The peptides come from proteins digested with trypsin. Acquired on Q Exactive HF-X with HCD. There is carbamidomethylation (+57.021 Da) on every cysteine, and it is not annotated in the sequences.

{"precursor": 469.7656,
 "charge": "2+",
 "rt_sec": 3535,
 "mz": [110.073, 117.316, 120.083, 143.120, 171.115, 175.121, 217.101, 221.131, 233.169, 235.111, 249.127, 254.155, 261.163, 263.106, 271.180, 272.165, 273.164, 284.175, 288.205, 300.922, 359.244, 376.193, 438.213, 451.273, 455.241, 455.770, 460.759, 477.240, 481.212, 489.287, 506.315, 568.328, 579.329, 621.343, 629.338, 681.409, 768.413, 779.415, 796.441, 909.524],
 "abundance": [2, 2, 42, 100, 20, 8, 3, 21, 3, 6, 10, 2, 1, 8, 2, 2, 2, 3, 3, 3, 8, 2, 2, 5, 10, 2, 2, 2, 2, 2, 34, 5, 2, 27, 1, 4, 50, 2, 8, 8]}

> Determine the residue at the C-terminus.
Arginine (R)

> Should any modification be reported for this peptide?
Modifications to report: none.

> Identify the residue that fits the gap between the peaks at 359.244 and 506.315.
The spacing comes out at 147.071. That corresponds to phenylalanine (F), residue mass 147.068.

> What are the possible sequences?
GIFDFAIR (prob. 99%)

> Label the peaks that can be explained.
175.121 (y(1)), 288.205 (y(2)), 359.244 (y(3)), 506.315 (y(4)), 621.343 (y(5)), 768.413 (y(6)), 171.115 (b(2)), 271.180 (y(2)-NH3), 489.287 (y(4)-NH3), 376.193 (y(6)-NH3 2+), 143.120 (a(2)), 460.759 (prec-H2O 2+), 233.169 (IF-CO internal), 235.111 (FD-CO internal), 261.163 (IF internal), 263.106 (FD internal), 481.212 (FDFA internal), 120.083 (imm F)

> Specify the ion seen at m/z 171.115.
m/z 171.115 is identified as b(2), representing the first 2 residues (GI), charge 1+.

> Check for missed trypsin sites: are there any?
No, none.

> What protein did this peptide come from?
Beta-ketoacyl-[acyl-carrier-protein] synthase III (fabH, A0AAW9JUG5, Carnobacterium maltaromaticum), residues 217 to 224.